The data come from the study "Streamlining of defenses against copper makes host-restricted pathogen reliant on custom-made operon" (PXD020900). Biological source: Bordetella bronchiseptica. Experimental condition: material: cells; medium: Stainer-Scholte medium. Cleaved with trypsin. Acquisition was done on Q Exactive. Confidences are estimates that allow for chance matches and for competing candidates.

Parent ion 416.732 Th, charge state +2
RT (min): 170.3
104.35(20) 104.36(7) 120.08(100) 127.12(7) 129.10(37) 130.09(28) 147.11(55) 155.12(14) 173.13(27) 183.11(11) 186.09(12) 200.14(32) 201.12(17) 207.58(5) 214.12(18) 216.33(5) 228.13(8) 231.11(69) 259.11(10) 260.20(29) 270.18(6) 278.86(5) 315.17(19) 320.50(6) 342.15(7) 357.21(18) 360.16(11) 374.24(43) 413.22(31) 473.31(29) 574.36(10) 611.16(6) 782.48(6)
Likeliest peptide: (pyro)-QFTVNLK
Chance of being right: 99%
PTMs: cyclisation to pyroglutamate on the N-terminus
Molecular formula: C39H61N9O11
Monoisotopic mass: 831.4491 Da
Intensity explained: 82%
Protein match: Azurin (BB3856, P0A321)
Residues: 49-55
Observed mass: 831.449 Da
Order taken from the database: Q1-F2
Fragment annotation:
147.11  y1
260.20  y2
374.24  y3
473.31  y4
574.36  y5
259.11  b2
360.16  b3
129.10  y1-H2O
130.09  y1-NH3
357.21  y3-NH3
342.15  b3-H2O
231.11  a2
173.13  TV-CO internal
183.11  TV-H2O internal
200.14  NL-CO internal
201.12  TV internal
214.12  VN internal
228.13  NL internal
315.17  TVN internal
120.08  imm F